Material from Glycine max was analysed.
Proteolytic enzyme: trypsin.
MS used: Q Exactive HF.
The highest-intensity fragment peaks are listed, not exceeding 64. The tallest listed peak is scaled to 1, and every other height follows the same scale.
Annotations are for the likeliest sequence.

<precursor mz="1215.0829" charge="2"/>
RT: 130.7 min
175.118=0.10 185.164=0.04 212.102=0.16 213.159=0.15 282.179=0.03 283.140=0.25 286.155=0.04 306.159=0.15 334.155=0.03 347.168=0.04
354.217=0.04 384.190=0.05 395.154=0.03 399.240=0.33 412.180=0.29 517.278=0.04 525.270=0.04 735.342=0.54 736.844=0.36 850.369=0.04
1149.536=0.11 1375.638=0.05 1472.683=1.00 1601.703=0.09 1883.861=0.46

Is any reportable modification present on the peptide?
No, none to report.

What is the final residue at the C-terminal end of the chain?
Arginine, written R.

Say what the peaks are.
175.118 y1, 185.164 a2, 212.102 internal PN, 213.159 b2, 283.140 internal PNA, 286.155 internal VW, 306.159 internal WF-CO, 334.155 internal WF, 347.168 y3, 399.240 b3, 412.180 internal PNAE, 735.342 y7, 736.844 y13++, 850.369 y8, 1149.536 y10, 1375.638 y12, 1472.683 y13, 1601.703 y14, 1883.861 y17

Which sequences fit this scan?
LVWFPNAEPPEWLDGSMIGDR (almost certain, 99%)

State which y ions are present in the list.
y1, y3, y7, y8, y10, y12, y13, y14 and y17.

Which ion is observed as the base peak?
m/z 1472.683 is y13: the last 13 residues (PPEWLDGSMIGDR), charge 1+.